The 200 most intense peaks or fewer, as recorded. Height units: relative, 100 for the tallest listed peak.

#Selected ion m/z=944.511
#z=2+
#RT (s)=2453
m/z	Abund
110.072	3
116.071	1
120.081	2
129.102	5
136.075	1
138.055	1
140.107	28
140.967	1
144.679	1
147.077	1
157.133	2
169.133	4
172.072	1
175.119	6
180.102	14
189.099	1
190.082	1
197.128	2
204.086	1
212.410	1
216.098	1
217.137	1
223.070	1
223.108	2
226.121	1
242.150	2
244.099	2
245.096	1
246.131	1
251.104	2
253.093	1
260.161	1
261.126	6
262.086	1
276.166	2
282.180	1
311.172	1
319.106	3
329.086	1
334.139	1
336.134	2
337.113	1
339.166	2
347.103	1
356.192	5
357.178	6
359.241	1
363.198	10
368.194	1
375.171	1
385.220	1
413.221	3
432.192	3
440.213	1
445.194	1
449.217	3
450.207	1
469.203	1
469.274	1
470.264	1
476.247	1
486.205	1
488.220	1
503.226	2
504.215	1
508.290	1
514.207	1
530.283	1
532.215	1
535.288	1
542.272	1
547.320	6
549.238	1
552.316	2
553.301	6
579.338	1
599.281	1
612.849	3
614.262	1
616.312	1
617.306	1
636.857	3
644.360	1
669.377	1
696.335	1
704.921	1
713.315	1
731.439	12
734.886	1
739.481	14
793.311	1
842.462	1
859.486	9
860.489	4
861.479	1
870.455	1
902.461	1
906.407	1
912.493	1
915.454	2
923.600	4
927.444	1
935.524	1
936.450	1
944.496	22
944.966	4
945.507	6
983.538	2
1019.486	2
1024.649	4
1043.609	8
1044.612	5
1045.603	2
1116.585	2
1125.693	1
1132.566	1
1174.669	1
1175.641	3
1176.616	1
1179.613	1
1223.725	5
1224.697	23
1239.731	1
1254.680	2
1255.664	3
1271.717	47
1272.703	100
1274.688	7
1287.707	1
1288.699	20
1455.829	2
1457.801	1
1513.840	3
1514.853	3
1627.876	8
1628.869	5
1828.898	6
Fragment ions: -
Best hit: no reliable match

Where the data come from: Peptides were produced with trypsin as the protease. What were the spectra measured on? Q Exactive HF.